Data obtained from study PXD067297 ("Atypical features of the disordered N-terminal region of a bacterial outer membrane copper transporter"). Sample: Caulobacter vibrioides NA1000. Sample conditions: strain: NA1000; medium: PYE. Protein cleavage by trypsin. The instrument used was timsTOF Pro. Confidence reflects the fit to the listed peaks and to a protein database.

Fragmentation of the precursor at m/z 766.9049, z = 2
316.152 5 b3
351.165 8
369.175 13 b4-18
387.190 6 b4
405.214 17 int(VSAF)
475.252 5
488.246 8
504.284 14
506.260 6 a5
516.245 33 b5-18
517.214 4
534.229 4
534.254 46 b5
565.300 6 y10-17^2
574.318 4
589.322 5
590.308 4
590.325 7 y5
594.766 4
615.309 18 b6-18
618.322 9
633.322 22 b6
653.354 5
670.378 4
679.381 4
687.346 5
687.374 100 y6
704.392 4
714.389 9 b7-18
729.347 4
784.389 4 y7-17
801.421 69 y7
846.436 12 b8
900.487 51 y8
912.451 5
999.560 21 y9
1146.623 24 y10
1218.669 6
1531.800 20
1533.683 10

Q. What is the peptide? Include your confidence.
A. EVSAFVVNPSTVQR
Probability correct: 99%

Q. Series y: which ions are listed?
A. y5, y6, y7, y8, y9 and y10.